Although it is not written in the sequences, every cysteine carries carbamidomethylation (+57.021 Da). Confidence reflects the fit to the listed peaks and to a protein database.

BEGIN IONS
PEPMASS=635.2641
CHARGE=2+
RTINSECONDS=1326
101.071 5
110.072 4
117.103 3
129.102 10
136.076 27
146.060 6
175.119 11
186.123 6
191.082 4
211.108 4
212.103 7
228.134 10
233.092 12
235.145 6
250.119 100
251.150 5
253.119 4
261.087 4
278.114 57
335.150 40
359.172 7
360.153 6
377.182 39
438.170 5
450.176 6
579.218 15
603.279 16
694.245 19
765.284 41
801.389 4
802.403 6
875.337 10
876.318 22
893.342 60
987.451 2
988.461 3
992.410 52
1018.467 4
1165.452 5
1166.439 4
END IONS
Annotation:
y1	175.119
y2	335.150
y3	450.176
y4	579.218
y5	694.245
y6	765.284
y7	893.342
y8	992.410
b2	278.114
b3	377.182
y7-18	875.337
y7-17	876.318
y7-18(2+)	438.170
b2-17	261.087
b3-18	359.172
b3-17	360.153
a2	250.119
int(VQ)	228.134
imm(Q)	101.071
imm(Y)	136.076
Best match: NYVQADEDCR
Confidence in the match: 99%
Modifications: only the fixed ones; Chemical formula: C50H76N16O21S; Calculated mass: 1268.5092 Da; Explained intensity: 82%; Bonds covered: 8 of 9; Species: Homo sapiens; Neutral mass: 1268.514 Da; Stretches of unproven order: N1-Y2

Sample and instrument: Species: Homo sapiens. Sample details: strain: HEK293T; medium: DMEM with 10% fetal calf serum and 2 mM glutamine; method: Q Exactive, HCD, label-free. Protease: trypsin. Precursor fragmentation: HCD.